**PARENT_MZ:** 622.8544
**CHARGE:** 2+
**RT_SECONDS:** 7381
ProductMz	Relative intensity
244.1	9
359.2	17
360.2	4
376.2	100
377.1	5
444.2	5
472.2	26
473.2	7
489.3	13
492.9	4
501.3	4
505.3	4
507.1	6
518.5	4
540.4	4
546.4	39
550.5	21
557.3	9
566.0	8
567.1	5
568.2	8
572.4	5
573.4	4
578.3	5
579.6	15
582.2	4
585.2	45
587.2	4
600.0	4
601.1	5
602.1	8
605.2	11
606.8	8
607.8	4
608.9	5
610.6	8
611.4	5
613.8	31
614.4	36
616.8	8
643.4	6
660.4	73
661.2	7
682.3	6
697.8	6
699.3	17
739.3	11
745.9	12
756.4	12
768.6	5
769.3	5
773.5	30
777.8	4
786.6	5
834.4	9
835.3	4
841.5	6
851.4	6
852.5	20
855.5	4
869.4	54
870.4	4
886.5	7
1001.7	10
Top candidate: NEDLINGIK[TMT6plex]
Probability: 99%
Formula: C51[13C]4H94N13[15N]O18
Theoretical neutral mass: 1243.6975 Da
Error: -2.6 ppm
Intensity explained: 69%
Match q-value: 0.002
Observed mass: 1243.694 Da
Order not shown by the fragments: N1-E2
Matched peaks:
- y1, 376.2
- y4, 660.4
- b8, 869.4
- b5, 585.2
- y3, 546.4
- parent-H2O^2, 613.8
- y5, 773.5
- b4, 472.2
- b8-NH3, 852.5
- b3, 359.2
- b6, 699.3
- y2, 489.3
- b7, 756.4
- b7-NH3, 739.3
- y7, 1001.7
- a5 or y8-H2O^2, 557.3
- b2, 244.1
- b5-NH3, 568.2
- b4 M+1, 473.2
- y6, 886.5
- y4 M+1, 661.2
- b8-H2O, 851.4
- y4-NH3, 643.4
- b6-NH3, 682.3
- y1 M+1, 377.1
- b3 M+1, 360.2
- y7^2, 501.3
- b8 M+1, 870.4

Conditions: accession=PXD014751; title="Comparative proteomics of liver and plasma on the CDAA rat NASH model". Sample organism: Rattus norvegicus. Enzymatic digestion was performed using trypsin. MS instrument: Orbitrap Fusion Lumos | fragmentation: CID. Fragments were measured at unit resolution, so match them within 0.5 m/z.